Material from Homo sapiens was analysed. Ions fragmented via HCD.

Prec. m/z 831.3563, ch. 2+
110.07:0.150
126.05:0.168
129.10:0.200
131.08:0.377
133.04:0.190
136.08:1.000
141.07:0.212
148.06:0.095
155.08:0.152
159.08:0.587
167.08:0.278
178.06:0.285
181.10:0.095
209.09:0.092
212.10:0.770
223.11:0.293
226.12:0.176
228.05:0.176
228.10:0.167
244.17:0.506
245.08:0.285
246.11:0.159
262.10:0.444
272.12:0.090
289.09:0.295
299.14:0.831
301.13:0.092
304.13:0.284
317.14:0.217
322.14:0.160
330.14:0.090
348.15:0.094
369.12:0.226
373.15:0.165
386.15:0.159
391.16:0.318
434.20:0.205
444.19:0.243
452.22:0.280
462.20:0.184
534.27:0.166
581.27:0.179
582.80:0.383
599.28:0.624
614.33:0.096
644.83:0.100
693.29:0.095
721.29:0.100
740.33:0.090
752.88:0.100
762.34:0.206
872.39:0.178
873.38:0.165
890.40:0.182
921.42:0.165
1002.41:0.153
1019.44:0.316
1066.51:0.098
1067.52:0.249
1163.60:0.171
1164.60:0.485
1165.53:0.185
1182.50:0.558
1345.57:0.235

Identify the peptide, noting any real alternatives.
1. ASASYYEQYHSLNE: very strong

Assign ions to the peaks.
148.06 -> y(1), 262.10 -> y(2), 599.28 -> y(5), 762.34 -> y(6), 890.40 -> y(7), 1019.44 -> y(8), 1182.50 -> y(9), 1345.57 -> y(10), 159.08 -> b(2), 317.14 -> b(4), 245.08 -> y(2)-NH3, 581.27 -> y(5)-H2O, 872.39 -> y(7)-H2O, 873.38 -> y(7)-NH3, 1002.41 -> y(8)-NH3, 141.07 -> b(2)-H2O, 212.10 -> b(3)-H2O, 299.14 -> b(4)-H2O, 462.20 -> b(5)-H2O, 131.08 -> a(2), 228.10 -> internal SAS-H2O, 246.11 -> internal SAS, 301.13 -> internal YH, 304.13 -> internal ASY-H2O, 322.14 -> internal ASY, 110.07 -> Imm-H, 136.08 -> Imm-Y

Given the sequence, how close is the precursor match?
Expected m/z 831.3575; deviation -1.5 ppm.

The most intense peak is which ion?
m/z 136.08 is Imm-Y: the immonium ion of tyrosine.

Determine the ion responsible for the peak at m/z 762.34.
m/z 762.34 = y(6); the last 6 residues (YHSLNE), charge 1+.

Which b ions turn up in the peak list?
b2 and b4.